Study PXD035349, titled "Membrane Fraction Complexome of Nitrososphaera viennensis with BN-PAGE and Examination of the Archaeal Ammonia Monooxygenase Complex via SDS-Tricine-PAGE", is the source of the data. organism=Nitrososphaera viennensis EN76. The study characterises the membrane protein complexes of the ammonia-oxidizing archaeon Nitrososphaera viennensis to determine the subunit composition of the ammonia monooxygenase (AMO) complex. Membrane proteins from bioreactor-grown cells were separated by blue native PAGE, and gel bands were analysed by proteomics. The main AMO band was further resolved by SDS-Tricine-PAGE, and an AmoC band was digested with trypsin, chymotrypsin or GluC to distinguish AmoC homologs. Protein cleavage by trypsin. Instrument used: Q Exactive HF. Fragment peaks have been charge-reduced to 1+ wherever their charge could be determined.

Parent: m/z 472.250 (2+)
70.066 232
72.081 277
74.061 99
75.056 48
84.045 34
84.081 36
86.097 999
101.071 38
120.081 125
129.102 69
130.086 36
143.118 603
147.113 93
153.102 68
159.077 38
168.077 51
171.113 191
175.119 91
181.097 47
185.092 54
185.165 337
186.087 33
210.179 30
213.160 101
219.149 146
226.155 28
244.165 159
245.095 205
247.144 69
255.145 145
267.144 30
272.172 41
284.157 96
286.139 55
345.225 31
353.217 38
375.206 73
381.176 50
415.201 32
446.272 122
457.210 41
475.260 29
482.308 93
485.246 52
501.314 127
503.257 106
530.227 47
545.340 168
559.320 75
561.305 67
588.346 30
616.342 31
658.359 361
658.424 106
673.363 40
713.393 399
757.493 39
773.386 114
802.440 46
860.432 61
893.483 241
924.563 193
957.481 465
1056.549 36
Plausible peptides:
* GIDPSVMPK: 0.99
PTMs: none | Matched intensity: 44% | Backbone bonds with an ion: 6 of 8 | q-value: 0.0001 | Protein: histidine kinase (NVIE_001040, A0A060HFY7) | Location: 529-537 | Species: Nitrososphaera viennensis | Observed mass: 942.485 Da | Order taken from the database: G1-I2, S5-V6
What each peak is:
70.066  immonium P
72.081  immonium V
84.081  immonium K-NH3
86.097  immonium L/I
129.102  y1-H2O
130.086  y1-NH3
143.118  a2
147.113  y1
153.102  b2-H2O
171.113  b2
185.092  internal PS
226.155  y2-H2O
244.165  y2
286.139  b3
375.206  y3
415.201  internal PSVM
561.305  y5
658.359  y6
773.386  y7